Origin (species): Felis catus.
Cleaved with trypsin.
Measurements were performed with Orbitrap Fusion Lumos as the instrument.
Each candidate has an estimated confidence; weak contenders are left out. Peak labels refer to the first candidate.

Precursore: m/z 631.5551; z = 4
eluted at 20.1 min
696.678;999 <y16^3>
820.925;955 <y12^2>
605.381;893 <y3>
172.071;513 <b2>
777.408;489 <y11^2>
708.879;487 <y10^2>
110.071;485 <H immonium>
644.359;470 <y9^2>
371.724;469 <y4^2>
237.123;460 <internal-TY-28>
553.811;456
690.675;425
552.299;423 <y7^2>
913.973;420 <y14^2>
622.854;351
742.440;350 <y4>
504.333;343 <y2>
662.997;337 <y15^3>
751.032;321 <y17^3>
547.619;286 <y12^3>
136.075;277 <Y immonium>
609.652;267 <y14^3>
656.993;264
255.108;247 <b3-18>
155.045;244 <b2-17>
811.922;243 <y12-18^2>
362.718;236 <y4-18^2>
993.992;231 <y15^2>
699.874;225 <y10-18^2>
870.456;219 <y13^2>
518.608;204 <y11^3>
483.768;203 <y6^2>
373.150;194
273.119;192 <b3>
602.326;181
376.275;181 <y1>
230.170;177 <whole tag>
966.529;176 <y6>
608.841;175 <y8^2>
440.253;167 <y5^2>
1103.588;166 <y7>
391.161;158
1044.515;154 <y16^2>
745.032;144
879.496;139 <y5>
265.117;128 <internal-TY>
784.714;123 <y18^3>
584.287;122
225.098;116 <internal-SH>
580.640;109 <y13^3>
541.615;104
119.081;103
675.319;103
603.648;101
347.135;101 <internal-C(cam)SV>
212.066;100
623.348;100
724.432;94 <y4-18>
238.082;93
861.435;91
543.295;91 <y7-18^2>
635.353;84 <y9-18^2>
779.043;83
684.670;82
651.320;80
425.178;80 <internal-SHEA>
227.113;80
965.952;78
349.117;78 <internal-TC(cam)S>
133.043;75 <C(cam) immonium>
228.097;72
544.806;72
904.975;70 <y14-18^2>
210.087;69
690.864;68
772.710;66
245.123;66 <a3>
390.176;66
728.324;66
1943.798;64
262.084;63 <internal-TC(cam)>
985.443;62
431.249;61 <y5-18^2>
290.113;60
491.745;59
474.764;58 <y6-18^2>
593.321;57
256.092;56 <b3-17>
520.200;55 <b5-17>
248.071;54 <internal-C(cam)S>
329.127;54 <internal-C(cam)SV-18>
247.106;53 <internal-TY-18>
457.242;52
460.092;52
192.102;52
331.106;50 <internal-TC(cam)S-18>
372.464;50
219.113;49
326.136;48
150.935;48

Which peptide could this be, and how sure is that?
GNTYTC(cam)SVSHEALHSHHTQK(tmt) [99%]

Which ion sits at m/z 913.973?
Peak at m/z 913.973, assigned y14^2: the last 14 residues (SVSHEALHSHHTQK), charge 2+.